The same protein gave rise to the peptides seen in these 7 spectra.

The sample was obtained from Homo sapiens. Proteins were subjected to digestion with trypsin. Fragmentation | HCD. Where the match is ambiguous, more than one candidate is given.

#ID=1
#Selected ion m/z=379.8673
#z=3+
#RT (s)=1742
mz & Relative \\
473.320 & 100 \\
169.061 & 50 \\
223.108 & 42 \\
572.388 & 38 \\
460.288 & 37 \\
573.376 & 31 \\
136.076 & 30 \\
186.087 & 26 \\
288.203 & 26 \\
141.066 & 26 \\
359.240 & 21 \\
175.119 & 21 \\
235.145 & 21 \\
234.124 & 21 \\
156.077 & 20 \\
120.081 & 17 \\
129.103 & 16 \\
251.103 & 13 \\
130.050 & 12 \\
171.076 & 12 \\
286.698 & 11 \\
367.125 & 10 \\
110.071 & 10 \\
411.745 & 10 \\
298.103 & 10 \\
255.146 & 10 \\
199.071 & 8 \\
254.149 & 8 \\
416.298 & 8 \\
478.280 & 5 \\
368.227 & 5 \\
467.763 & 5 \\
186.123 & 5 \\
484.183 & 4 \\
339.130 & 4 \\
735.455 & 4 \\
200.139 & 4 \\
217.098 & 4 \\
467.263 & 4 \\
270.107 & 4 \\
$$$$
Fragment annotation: y1 at 175.119; y2 at 288.203; y3 at 416.298; y4 at 473.320; y5 at 572.388; y5++ at 286.698; y6 at 735.455; y6++ at 368.227; y7++ at 411.745; y3-NH3++ at 200.139; y8-H2O++ at 467.263; b2-H2O at 169.061; b3-H2O at 298.103; GK internal at 186.123; SY-CO internal at 223.108; SY internal at 251.103; imm(Y) at 136.076; y8-H2O++ isotope at 467.763
Top hit: EGESYVGKLR
Certainty: 99%
Lower-ranked matches: none

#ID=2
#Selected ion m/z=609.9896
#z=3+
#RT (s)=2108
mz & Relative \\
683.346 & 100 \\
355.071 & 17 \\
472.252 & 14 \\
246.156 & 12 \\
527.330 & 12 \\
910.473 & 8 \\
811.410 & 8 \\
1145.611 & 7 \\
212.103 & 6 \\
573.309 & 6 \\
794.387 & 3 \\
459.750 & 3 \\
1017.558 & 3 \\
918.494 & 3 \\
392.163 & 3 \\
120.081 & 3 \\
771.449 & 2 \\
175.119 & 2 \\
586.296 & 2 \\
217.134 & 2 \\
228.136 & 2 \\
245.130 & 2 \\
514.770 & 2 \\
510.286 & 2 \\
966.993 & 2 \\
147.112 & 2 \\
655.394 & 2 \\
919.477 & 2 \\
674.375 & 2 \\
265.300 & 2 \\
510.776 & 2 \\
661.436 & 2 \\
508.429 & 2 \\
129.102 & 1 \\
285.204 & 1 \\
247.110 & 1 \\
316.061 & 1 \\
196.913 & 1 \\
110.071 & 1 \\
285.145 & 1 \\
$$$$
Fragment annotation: y1 at 175.119; y2 at 246.156; y4 at 472.252; y5 at 586.296; y6 at 683.346; y7 at 811.410; y8 at 910.473; b2 at 285.204; b4 at 527.330; b6 at 771.449; b7 at 918.494; b7++ at 459.750; b8 at 1017.558; b9 at 1145.611; b9++ at 573.309; y7-NH3 at 794.387; PN internal at 212.103; PF-CO internal at 217.134; VQ internal at 228.136; PF internal at 245.130; M(+15.99)V internal at 247.110; PFM(+15.99) internal at 392.163; imm(F) at 120.081
Top hit: KRLEPFM(+15.99)VQPNPEAR
Certainty: 99%
Lower-ranked matches: none

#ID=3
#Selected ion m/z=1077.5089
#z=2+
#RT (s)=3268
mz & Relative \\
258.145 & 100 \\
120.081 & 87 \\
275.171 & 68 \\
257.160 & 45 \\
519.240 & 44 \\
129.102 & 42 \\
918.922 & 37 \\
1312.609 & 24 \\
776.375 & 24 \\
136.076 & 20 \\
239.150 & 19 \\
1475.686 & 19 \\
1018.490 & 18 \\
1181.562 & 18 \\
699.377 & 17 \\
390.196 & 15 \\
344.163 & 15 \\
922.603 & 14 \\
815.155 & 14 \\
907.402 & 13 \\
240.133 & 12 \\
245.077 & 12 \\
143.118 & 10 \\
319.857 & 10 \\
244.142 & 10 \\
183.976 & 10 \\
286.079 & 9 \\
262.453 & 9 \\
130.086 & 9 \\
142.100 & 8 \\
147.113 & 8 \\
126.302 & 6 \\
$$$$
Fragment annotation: y1 at 147.113; y2 at 275.171; y3 at 390.196; y4 at 519.240; y6 at 776.375; y8 at 1018.490; y9 at 1181.562; y10 at 1312.609; y11 at 1475.686; y14++ at 918.922; y1-H2O at 129.102; y1-NH3 at 130.086; y2-H2O at 257.160; y2-NH3 at 258.145; a2 at 143.118; EN(+0.98) internal at 245.077; imm(F) at 120.081; imm(Y) at 136.076
Top hit: GLFPTYYMYLEKEEN(+0.98)QK
Certainty: 99%
Lower-ranked matches: none

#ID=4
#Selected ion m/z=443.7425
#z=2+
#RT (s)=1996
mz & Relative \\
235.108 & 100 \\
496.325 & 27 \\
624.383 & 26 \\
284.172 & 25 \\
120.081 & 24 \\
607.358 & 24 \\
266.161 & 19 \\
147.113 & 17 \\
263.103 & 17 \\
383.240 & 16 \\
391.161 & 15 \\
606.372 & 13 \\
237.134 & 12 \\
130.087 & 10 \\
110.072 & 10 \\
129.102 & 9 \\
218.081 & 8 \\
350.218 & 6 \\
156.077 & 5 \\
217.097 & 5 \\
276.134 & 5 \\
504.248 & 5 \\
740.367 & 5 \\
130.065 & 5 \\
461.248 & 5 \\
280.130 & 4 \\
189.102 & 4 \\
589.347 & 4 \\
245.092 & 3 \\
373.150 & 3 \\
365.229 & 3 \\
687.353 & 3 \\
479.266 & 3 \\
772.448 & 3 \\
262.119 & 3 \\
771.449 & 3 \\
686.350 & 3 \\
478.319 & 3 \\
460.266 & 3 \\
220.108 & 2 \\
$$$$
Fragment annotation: y1 at 147.113; y2 at 284.172; y3 at 383.240; y4 at 496.325; y5 at 624.383; y6 at 771.449; b2 at 263.103; b3 at 391.161; b4 at 504.248; b6 at 740.367; y1-H2O at 129.102; y1-NH3 at 130.087; y2-H2O at 266.161; y3-H2O at 365.229; y5-NH3 at 607.358; b2-H2O at 245.092; b3-H2O at 373.150; a2 at 235.108; VH internal at 237.134; FQ internal at 276.134; IVH internal at 350.218; imm(H) at 110.072; imm(F) at 120.081
Top hit: N(+0.98)FQIVHK
Certainty: 99%
Lower-ranked matches: none

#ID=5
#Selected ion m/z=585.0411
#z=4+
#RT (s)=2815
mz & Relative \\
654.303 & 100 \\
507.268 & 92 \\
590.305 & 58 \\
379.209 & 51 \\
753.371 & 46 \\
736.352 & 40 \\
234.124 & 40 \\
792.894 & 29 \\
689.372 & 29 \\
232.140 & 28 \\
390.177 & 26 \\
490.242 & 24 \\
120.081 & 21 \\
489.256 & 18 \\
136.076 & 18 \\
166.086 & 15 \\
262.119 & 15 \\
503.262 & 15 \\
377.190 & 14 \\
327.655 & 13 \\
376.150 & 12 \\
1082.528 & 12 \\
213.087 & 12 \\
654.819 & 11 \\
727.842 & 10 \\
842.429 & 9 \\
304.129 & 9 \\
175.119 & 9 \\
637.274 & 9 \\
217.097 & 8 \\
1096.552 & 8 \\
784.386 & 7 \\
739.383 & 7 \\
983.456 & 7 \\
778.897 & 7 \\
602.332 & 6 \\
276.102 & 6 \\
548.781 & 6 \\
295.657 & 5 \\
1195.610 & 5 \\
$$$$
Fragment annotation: y1 at 175.119; y2 at 232.140; y3 at 379.209; y4 at 507.268; y5 at 654.303; y5++ at 327.655; y6 at 753.371; y6++ at 377.190; b2 at 262.119; b3 at 390.177; b4 at 503.262; b5 at 602.332; b6 at 739.383; b9 at 1096.552; b9++ at 548.781; b11++ at 654.819; b12++ at 736.352; b13++ at 792.894; b14++ at 842.429; y4-H2O at 489.256; y4-NH3 at 490.242; y5-CH4SO at 590.305; y5-NH3 at 637.274; y5-CH4SO++ at 295.657; y6-CH4SO at 689.372; b12-NH3++ at 727.842; b13-NH3++ at 784.386; a2 at 234.124; DP internal at 213.087; M(+15.99)Q internal at 276.102; PDY internal at 376.150; imm(F) at 120.081; imm(Y) at 136.076
Top hit: NFQIVHKNDPDYIVM(+15.99)QFGR
Certainty: 99%
Lower-ranked matches: none

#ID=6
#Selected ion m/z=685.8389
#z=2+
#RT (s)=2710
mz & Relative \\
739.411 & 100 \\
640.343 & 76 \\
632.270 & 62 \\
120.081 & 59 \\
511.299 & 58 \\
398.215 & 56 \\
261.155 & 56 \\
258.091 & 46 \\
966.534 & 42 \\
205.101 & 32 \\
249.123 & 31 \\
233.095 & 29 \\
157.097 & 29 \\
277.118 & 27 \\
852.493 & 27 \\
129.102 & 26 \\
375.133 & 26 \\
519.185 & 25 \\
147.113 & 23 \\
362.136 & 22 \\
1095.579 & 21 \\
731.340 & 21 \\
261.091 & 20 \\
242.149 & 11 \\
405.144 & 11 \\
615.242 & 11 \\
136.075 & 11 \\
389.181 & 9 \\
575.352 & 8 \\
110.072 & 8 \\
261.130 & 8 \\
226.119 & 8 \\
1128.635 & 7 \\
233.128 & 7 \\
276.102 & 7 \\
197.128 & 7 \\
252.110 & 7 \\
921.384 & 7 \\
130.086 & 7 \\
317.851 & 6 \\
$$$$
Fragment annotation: y1 at 147.113; y2 at 261.155; y3 at 398.215; y4 at 511.299; y5 at 640.343; y6 at 739.411; y7 at 852.493; y8 at 966.534; y9 at 1095.579; b2 at 276.102; b3 at 405.144; b4 at 519.185; b5 at 632.270; b6 at 731.340; y1-H2O at 129.102; y1-NH3 at 130.086; b2-H2O at 258.091; b5-NH3 at 615.242; ME-CO internal at 233.095; HN internal at 252.110; ME internal at 261.091; MEN internal at 375.133; imm(H) at 110.072
Top hit: (+43.01)-TMENLVELHNK
Certainty: 99%
Lower-ranked matches: none

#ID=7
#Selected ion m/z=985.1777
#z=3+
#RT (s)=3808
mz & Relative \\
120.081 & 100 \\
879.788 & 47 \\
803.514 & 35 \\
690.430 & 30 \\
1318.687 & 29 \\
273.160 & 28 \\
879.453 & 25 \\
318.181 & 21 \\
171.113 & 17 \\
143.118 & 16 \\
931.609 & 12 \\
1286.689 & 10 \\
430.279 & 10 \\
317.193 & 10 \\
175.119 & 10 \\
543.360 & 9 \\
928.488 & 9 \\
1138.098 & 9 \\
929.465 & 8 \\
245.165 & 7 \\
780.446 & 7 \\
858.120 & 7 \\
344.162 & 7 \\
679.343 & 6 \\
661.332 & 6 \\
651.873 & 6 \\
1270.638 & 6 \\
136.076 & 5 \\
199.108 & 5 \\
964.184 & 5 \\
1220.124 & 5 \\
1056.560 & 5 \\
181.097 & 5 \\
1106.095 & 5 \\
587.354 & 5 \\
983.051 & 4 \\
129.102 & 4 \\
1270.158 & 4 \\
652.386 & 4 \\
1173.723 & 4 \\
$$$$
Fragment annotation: y1 at 175.119; y3 at 317.193; y4 at 430.279; y5 at 543.360; y6 at 690.430; y7 at 803.514; y8 at 931.609; y10 at 1173.723; y10++ at 587.354; y11++ at 651.873; y13++ at 780.446; y16++ at 983.051; y17++ at 1056.560; y18++ at 1138.098; y20++ at 1270.158; y21++ at 1318.687; y21+++ at 879.453; b2 at 171.113; b3 at 318.181; b6 at 679.343; y18-CH4SO++ at 1106.095; b6-H2O at 661.332; a2 at 143.118; PT-H2O internal at 181.097; PT internal at 199.108; imm(F) at 120.081; imm(Y) at 136.076; y21+++ isotope at 879.788
Top hit: GLFPTYYM(+15.99)YLEKEENQKIFLLAAR
Certainty: 99%
Lower-ranked matches: none

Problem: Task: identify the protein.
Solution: Tubby-related protein 3 (TULP3, O75386).

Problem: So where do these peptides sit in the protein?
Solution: KRLEPFMVQPNPEAR (42-56), GLFPTYYMYLEKEENQK (216-232), GLFPTYYMYLEKEENQKIFLLAAR (216-239), EGESYVGKLR (261-270), TMENLVELHNK (354-364), NFQIVHK (390-396), NFQIVHKNDPDYIVMQFGR (390-408).

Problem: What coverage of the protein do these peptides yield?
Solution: Sequence coverage: 79/442 residues, 18%.